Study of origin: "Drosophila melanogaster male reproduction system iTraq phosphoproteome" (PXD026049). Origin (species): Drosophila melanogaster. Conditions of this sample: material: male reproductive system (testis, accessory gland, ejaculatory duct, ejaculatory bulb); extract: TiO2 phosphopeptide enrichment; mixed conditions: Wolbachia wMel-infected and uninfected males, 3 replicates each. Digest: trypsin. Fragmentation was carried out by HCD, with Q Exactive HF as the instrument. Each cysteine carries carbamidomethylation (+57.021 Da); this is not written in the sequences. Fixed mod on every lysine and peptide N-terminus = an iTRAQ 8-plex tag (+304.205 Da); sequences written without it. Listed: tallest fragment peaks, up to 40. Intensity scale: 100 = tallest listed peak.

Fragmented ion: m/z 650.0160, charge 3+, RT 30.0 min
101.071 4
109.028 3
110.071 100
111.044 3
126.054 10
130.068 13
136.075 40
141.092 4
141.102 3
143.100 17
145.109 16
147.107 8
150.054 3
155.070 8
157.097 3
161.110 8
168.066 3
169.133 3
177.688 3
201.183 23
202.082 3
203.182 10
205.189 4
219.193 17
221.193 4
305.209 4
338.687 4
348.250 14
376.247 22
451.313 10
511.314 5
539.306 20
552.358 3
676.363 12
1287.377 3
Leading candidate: AYHYLNSENTK 0.98
Cleavages seen: 5 of 10; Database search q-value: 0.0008; Precursor neutral mass: 1947.026 Da; Order not fixed by the main ion series: Y4-N9
Fragment matches:
110.071 → immonium H
136.075 → immonium Y
376.247 → b_1+
539.306 → b_2+
348.250 → a_1+
676.363 → b_3+
451.313 → y_1+
511.314 → a_2+
338.687 → b_3++
305.209 → cleaved tag
552.358 → y_2+